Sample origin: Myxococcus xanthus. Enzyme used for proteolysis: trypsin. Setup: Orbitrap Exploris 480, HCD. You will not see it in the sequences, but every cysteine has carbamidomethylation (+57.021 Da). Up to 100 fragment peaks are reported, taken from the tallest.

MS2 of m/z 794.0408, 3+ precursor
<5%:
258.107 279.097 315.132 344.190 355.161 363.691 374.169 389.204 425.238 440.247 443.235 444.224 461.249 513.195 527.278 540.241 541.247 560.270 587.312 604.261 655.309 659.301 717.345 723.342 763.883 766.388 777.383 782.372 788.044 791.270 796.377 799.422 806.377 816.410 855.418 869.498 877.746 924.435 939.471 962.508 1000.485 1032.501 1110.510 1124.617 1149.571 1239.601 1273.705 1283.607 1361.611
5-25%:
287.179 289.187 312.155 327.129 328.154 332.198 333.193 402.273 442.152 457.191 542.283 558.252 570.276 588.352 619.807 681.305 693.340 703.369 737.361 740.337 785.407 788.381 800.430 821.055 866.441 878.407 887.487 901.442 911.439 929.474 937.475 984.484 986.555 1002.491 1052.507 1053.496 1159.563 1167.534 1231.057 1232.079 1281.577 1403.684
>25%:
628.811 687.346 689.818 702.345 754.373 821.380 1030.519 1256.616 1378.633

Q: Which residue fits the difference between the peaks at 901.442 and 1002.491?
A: The observed gap, 101.049, agrees with the residue mass of threonine (T), 101.048.

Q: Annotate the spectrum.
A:
y_3 +AAK: 289.187
y_4 +L: 402.273
y_5 +W: 588.352
y_7 +YD: 866.441
y_8 +A: 937.475
y_9 +D: 1052.507
y_10 +D: 1167.534
y_11 +N: 1281.577
y_12 +P: 1378.633
y_12++: 689.818
y_13++ +T: 740.337
b_3 +DAQ: 315.132
b_5 +KD: 558.252
b_6 +P: 655.309
b_6++: 328.154
b_7 +V: 754.373
b_8 +F: 901.442
b_9 +T: 1002.491
y_12-NH3: 1361.611
y_12-NH3++: 681.305
b_5-H2O: 540.241
b_9-H2O: 984.484
prec-H2O+++: 788.044
int. DPV: 312.155
int. PND: 327.129
int. KDPV: 440.247
int. PNDDA: 513.195

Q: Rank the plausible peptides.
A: {"DAQKDPVFTPNDDAYDWLAAK": "99%"}
Probable second peptide in the scan: AIFPETELPEQWK, charge 2, m/z 794.41; its peaks: b_3 332.198, y_2 333.193, y_3 461.249, y_5 687.346, b_7 788.381, y_6 800.430, y_7 929.474, y_8 1030.519, y_9 1159.563, y_10 1256.616, y_11 1403.684